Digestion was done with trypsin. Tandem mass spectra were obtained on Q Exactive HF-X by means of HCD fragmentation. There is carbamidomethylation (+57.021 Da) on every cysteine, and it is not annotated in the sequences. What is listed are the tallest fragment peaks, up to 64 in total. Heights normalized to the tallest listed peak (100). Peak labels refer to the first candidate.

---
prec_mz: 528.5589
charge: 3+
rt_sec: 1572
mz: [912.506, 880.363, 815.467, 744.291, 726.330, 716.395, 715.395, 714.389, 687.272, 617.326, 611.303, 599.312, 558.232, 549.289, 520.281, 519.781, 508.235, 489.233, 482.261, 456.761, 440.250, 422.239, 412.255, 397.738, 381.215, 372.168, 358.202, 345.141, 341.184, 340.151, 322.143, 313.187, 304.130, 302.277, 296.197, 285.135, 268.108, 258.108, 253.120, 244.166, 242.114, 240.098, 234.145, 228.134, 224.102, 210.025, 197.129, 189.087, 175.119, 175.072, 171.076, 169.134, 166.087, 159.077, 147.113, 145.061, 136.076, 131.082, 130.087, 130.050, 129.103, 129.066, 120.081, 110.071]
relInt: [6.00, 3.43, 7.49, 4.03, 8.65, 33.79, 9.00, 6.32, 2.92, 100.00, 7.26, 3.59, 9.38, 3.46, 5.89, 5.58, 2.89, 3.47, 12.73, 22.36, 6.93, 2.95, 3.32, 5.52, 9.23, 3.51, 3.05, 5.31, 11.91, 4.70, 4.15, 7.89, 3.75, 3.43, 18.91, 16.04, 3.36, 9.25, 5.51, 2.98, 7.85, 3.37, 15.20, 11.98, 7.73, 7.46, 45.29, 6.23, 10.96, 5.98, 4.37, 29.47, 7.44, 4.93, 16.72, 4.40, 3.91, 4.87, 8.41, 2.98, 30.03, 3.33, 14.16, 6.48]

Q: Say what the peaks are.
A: 110.07 [Imm-H] | 120.08 [Imm-F] | 129.10 [y1-H2O] | 130.09 [y1-NH3] | 147.11 [y1] | 234.15 [y2] | 285.14 [b2] | 372.17 [b3] | 381.22 [y3] | 482.26 [y4] | 558.23 [b5] | 611.30 [y5] | 687.27 [b6] | 726.33 [y6] | 744.29 [b7] | 880.36 [y8-NH3]

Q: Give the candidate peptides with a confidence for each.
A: FHSGEEGNDETFSK (prob. 0.99)
Apparently also in the isolation window: GSPVVPGSTQK [z=2] - 145.06 [b2] | 242.11 [b3] | 341.18 [b4] | 440.25 [b5] | 617.33 [y6] | 716.40 [y7] | 815.47 [y8]